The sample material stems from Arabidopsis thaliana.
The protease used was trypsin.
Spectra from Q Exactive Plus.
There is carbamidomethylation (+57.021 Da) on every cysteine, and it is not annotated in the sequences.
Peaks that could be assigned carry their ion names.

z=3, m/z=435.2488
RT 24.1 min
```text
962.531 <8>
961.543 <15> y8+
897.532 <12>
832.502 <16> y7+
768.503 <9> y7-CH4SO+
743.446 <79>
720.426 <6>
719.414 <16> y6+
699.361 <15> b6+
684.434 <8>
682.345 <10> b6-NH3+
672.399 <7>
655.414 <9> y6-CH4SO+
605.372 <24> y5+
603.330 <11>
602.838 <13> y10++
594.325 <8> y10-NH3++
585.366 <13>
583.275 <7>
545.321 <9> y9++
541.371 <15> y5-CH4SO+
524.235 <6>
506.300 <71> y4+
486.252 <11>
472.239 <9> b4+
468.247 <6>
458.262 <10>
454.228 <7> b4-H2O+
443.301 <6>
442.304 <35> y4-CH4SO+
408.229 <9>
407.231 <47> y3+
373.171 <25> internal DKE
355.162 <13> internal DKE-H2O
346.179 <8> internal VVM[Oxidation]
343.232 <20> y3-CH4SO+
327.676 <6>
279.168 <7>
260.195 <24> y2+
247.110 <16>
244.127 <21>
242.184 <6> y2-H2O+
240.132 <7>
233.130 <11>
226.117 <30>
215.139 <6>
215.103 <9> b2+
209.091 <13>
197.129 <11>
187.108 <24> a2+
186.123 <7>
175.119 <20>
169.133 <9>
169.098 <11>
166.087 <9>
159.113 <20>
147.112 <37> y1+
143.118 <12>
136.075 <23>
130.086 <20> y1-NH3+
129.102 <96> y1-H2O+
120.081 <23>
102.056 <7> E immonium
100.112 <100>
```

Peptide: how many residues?
Number of residues: 11.

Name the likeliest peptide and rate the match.
#1 VDKELNVVM[Oxidation]IK (99%)

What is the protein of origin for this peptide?
Large ribosomal subunit protein uL3c (RPL3A, Q9SKX4), residues 235 to 245; number of other genes with the same peptide: 1.

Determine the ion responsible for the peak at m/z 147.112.
Peak at m/z 147.112, assigned y1+: the last residue (K), charge 1+.